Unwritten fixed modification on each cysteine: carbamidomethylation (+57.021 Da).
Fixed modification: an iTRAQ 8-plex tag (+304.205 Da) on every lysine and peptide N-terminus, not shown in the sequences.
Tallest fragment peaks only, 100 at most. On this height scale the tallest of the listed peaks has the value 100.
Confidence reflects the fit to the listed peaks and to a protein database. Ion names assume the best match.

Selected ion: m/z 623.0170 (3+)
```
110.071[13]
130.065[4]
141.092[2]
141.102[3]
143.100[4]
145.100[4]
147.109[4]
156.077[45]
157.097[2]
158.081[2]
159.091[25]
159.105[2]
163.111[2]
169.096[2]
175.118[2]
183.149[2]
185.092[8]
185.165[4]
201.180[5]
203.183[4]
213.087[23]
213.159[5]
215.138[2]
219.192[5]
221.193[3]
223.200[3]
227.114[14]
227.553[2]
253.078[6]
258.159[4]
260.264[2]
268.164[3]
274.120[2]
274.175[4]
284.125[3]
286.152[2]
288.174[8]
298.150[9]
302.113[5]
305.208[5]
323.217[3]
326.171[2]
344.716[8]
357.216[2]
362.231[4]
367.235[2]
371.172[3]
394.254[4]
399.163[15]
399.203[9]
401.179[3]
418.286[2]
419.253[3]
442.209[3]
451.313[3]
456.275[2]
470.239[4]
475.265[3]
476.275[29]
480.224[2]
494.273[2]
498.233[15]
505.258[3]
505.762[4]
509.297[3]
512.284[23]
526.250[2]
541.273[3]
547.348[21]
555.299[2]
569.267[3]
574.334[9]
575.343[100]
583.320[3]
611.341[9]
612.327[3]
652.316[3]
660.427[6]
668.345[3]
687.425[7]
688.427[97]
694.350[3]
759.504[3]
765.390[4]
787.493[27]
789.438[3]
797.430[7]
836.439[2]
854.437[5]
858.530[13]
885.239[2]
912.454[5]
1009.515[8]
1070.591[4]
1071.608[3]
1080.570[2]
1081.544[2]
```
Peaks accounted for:
156.077,y1 +H
227.114,y2 +A
298.150,y3 +A
399.203,y4 +T
512.284,y5 +L
611.341,y6 +V
797.430,y7 +W
912.454,y8 +D
1009.515,y9 +P
505.258,y9++
362.231,b1 +G
419.253,b2 +G
476.275,b3 +G
575.343,b4 +V
688.427,b5 +L
787.493,b6 +V
858.530,b7 +A
494.273,y5-H2O
547.348,a4
759.504,a6
141.102,internal AP-CO
157.097,internal GV
169.096,internal AP
185.092,internal PD-CO
185.165,internal VL-CO
213.087,internal PD
213.159,internal VL
215.138,internal LT
258.159,internal WV-CO
268.164,internal VAP
274.120,internal DW-CO
284.125,internal APD
286.152,internal WV
302.113,internal DW
399.163,internal PDW
401.179,internal DWV
498.233,internal PDWV
110.071,imm(H)
159.091,imm(W)
505.762,y9++ M+1
Matches:
#1 GGGVLVAPDWVLTAAH (0.99)
Chemical formula: C79[13C]7H135N22[15N]O23 | Monoisotopic mass: 1866.0306 Da | Matched intensity: 75% | Backbone bonds with an ion: 15 of 15 | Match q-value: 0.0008 | Protein match: Serine protease-like protein 3 (C7M84_025304, A0A423TYK1) | Measured neutral mass: 1866.029 Da

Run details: Sample from Penaeus vannamei. Sample conditions: material: hepatopancreas; treatment: white spot syndrome virus infection; time: 12 h post infection. Protease for the digest: trypsin. The instrument was Q Exactive HF.